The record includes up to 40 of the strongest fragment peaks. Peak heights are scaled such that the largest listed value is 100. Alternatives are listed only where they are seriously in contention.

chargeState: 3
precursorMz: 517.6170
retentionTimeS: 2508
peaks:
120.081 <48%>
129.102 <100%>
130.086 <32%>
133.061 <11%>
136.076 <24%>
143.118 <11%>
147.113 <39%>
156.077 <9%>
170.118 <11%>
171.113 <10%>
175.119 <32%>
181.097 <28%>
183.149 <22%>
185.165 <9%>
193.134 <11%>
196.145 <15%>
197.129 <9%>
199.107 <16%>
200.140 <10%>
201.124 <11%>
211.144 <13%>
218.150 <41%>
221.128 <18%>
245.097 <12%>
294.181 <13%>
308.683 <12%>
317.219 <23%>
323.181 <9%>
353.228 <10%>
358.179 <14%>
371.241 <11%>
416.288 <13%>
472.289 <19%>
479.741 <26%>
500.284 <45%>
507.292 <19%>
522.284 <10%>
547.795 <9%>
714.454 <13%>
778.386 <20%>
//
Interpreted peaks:
| m/z | ion |
|---|---|
| 129.102 | y1-H2O |
| 130.086 | y1-NH3 |
| 147.113 | y1 |
| 181.097 | b2-CH4SO |
| 200.140 | y2-H2O |
| 201.124 | y2-NH3 |
| 218.150 | y2 |
| 245.097 | b2 |
| 294.181 | b3-CH4SO |
| 317.219 | y3 |
| 358.179 | b3 |
| 416.288 | y4 |
| 507.292 | b6-CH4SO |
| 547.795 | y12(2+) |
| 714.454 | y8 |
Putative peptide: M[+15.9949]PLVGGHEGAGIVVAK
Estimated confidence: high
Other contenders: none found
PTMs: oxidation on M1
Formula: C68H115N19O20S
Mass error: +0.3 ppm
Share of listed intensity explained: 47%
Stretches of unproven order: M1-P2, G5-E8, G9-I12

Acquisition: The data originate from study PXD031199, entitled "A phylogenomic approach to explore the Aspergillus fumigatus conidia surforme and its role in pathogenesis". Sample details: material: conidial surface peptides (trypsin shaving); medium: potato dextrose agar. Digestion was done with trypsin. Instrument used: Q Exactive HF.